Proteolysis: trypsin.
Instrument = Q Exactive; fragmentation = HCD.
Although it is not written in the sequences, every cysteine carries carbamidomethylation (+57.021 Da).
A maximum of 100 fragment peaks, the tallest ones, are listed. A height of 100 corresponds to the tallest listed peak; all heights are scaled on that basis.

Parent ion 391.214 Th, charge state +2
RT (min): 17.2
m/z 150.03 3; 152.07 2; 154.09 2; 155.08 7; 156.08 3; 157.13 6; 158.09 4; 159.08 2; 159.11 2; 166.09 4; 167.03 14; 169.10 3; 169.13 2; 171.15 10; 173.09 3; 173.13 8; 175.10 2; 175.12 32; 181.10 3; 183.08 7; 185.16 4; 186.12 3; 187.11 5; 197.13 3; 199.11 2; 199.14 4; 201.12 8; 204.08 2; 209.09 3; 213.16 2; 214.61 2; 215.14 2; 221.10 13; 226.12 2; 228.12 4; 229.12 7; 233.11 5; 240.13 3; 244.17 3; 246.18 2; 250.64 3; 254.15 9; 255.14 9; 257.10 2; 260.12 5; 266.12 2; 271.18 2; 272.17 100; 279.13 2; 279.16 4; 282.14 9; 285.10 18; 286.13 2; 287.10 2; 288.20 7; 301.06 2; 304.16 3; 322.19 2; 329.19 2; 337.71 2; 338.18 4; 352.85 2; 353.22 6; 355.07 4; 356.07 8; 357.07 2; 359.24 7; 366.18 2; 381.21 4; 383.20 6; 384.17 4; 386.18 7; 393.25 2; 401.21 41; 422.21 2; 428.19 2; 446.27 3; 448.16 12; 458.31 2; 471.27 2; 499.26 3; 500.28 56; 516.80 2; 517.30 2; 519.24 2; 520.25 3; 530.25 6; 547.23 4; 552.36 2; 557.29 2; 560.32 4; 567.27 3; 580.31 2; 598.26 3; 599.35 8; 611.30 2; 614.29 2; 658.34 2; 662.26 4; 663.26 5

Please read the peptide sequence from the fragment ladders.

Converting the precursor at m/z 391.214 (2+) to neutral mass gives 780.413 Da.

y series read C-terminus first; origin at water plus a proton (19.018):
y1 175.12: +156.10 = R
y2 272.17: +97.05 = P
y3 401.21: +129.04 = E
y4 500.28: +99.07 = V
y5 599.35: +99.07 = V
From the last y ion to the whole peptide (MH+): 182.07 = a stretch that the mass alone does not identify

In the b series, reading runs from the N-terminus and begins at a proton (1.007):
b? 183.08: +182.07 = a stretch that the mass alone does not identify
b? 282.14: +99.06 = V
b? 381.21: +99.07 = V
(MH+ - H2O) less the final b ion: 382.20 = a stretch that the mass alone does not identify

From these steps alone: [182.07 Da]VVEPR.

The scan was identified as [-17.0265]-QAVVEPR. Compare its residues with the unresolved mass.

182.07 = [-17.0265]-QA (calculated 182.069)
Its calculated mass is 780.413 Da, and the precursor gives 780.413.

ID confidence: strong
Annotated peaks: a2 155.08 | y1-NH3 158.09 | int VV-CO 171.15 | y1 175.12 | b2 183.08 | int VV 199.14 | int VE-CO 201.12 | int VE 229.12 | y4^2 250.64 | a3 254.15 | y2-NH3 255.14 | y2 272.17 | b3 282.14 | b4 381.21 | y3-H2O 383.20 | y3 401.21 | y4 500.28 | y5 599.35